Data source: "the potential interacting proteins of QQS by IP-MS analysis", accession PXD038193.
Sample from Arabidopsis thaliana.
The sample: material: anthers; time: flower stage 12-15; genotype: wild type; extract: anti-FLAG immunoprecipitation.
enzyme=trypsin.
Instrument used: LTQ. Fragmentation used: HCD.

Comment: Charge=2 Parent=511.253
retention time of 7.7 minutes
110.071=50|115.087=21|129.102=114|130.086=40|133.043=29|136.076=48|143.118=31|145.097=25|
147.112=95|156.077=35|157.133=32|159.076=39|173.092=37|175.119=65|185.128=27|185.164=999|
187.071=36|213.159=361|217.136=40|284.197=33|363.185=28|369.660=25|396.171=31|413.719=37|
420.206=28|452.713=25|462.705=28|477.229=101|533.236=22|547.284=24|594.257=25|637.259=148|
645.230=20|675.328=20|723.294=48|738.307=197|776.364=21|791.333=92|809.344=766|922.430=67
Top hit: VIATC[+57.0215]GGSEK [almost certain, 99%]
PTMs: carbamidomethylation on C5 | Formula: C41H72N12O16S | Calculated mass: 1020.4910 Da | Bonds covered: 8 of 9 | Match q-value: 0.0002 | Precursor neutral mass: 1020.491 Da | Order not shown by the fragments: S8-E9
Annotation:
| m/z | ion |
|---|---|
| 147.11 | y1 |
| 363.19 | y3 |
| 420.21 | y4 |
| 477.23 | y5 |
| 637.26 | y6 |
| 738.31 | y7 |
| 369.66 | y7++ |
| 809.34 | y8 |
| 922.43 | y9 |
| 213.16 | b2 |
| 284.20 | b3 |
| 129.10 | y1-H2O |
| 130.09 | y1-NH3 |
| 791.33 | y8-H2O |
| 396.17 | y8-H2O++ |
| 452.71 | y9-H2O++ |
| 185.16 | a2 |
| 145.10 | internal AT-CO |
| 157.13 | internal IA-CO |
| 173.09 | internal AT |
| 185.13 | internal IA |
| 133.04 | immonium C(cam) |